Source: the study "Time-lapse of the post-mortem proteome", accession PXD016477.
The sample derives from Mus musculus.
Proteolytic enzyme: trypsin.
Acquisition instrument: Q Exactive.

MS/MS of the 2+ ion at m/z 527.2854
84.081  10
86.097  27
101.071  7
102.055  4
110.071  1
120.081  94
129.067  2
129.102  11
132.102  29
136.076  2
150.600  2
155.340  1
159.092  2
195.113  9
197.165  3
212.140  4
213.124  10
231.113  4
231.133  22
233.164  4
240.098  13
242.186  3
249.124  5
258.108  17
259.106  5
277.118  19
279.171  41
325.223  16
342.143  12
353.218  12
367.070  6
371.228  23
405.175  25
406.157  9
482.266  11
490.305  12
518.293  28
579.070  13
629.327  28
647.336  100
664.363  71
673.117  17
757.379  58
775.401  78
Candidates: {"KIEFEQFL": "99%"}
PTMs: none
Chemical formula: C51H76N10O14
Peptide ends: one end was not made by the enzyme
Fragment assignments: 84.08: immonium K-NH3 | 86.10: immonium L/I | 101.07: immonium Q | 102.06: immonium E | 120.08: immonium F | 132.10: y_1 | 240.10: internal EQ-H2O | 242.19: b_2 | 249.12: internal EF-CO | 258.11: internal EQ | 259.11: internal EF-H2O | 277.12: internal EF | 279.17: y_2 | 353.22: b_3-H2O | 371.23: b_3 | 405.18: internal FEQ | 406.16: internal EFE | 490.31: a_4 | 518.29: b_4 | 629.33: b_5-H2O | 647.34: b_5 | 757.38: b_6-H2O | 775.40: b_6